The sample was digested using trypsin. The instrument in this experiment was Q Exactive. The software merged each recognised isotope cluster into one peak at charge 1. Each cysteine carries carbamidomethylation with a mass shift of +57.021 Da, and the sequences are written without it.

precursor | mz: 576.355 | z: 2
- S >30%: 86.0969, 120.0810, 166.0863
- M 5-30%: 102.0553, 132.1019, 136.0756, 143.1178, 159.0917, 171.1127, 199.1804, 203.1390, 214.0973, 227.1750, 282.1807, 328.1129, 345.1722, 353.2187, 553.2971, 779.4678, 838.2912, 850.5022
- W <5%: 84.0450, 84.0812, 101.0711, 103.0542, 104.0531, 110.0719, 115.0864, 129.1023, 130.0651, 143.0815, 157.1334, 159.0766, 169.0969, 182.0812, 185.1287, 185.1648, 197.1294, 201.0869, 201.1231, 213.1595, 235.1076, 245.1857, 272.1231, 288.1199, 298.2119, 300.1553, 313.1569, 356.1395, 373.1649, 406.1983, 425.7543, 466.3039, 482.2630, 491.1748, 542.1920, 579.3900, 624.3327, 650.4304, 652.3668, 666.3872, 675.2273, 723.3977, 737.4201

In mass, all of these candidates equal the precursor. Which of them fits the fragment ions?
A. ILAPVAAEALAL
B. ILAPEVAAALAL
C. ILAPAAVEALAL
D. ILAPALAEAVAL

Select D (ILAPALAEAVAL).

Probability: 99%
Peaks accounted for: 84.05: immonium E-H2O, 86.10: immonium L/I, 102.06: immonium E, 132.10: y1, 185.13: y2-H2O, 199.18: a2, 203.14: y2, 227.18: b2, 272.12: AEA internal, 282.18: LAP internal, 298.21: b3, 300.16: EAV internal, 353.22: LAPA internal, 466.30: b5, 482.26: PALAE internal, 553.30: PALAEA internal, 579.39: b6, 650.43: b7, 779.47: b8, 850.50: b9